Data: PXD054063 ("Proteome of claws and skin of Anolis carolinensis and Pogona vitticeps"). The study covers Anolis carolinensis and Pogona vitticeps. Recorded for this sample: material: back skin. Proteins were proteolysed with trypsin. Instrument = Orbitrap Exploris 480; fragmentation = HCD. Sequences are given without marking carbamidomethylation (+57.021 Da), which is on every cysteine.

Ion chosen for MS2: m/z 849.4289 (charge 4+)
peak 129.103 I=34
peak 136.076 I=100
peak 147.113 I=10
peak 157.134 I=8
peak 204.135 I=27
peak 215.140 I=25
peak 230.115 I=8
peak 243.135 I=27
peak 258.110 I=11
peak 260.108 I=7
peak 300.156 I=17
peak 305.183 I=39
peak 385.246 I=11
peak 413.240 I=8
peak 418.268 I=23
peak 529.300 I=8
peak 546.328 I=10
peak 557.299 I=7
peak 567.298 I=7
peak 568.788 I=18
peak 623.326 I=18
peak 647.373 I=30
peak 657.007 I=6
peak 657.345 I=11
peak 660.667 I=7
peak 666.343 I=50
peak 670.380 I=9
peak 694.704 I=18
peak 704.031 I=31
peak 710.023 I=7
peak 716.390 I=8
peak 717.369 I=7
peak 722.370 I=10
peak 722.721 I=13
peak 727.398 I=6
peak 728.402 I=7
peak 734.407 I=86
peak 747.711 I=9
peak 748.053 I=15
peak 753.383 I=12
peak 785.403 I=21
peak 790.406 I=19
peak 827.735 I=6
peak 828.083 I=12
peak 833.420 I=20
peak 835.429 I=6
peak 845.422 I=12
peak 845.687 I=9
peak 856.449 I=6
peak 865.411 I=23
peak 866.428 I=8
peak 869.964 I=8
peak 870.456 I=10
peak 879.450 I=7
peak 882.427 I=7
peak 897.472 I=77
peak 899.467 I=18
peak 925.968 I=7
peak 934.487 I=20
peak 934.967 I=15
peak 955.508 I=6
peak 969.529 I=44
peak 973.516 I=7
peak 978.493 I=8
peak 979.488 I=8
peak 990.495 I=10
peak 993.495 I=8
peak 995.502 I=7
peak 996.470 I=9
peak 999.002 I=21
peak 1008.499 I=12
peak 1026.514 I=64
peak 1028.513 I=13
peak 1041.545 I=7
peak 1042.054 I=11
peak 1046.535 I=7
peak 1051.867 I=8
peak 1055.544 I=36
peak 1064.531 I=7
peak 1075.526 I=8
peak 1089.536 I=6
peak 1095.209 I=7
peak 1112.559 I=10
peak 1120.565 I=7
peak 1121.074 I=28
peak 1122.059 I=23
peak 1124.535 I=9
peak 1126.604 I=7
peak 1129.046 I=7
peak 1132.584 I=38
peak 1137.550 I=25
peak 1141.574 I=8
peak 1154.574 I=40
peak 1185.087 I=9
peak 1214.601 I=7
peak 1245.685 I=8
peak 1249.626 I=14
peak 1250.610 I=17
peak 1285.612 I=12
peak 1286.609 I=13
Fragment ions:
147.113,y_1
204.135,y_2
305.183,y_3
418.268,y_4
546.328,y_5
647.373,y_6
734.407,y_7
897.472,y_8
1026.514,y_9
1154.574,y_10
1285.612,y_11
1075.526,y_18^2
243.135,b_2
300.156,b_3
413.240,b_4
670.380,b_6
785.403,b_7
969.529,b_9
1132.584,b_10
1245.685,b_11
869.964,b_15^2
934.487,b_16^2
623.326,b_16^3
999.002,b_17^2
666.343,b_17^3
1055.544,b_18^2
704.031,b_18^3
1121.074,b_19^2
747.711,b_19^3
1185.087,b_20^2
790.406,b_20^3
1249.626,b_21^2
833.420,b_21^3
1064.531,b_27^3
129.103,y_1-H2O
529.300,y_5-NH3
716.390,y_7-H2O
717.369,y_7-NH3
879.450,y_8-H2O
1008.499,y_9-H2O
1137.550,y_10-NH3
568.788,y_10-H2O^2
925.968,b_16-NH3^2
990.495,b_17-NH3^2
1046.535,b_18-H2O^2
1112.559,b_19-NH3^2
215.140,a_2
385.246,a_4
230.115,internal-TQ
258.110,internal-QE
260.108,internal-MQ
136.076,imm(Y)
1286.609,y_11 M+1
Suggested sequence: IEGLKEDLAYLNKNHEELMQEYSTQLTGK
Posterior probability: 99%
Close rivals: none found
Mods: none; Formula: C148H236N38O51S; Error: +3.0 ppm; Explained intensity: 73%; Cleavages seen: 22 of 28; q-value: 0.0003; Source protein: Keratin, type I cytoskeletal 19-like (LOC110074850, A0ABM5GRU0); Residues: 275-303; Residues the ladder does not order: I1-E2, K5-E6, L8-A9, N12-H15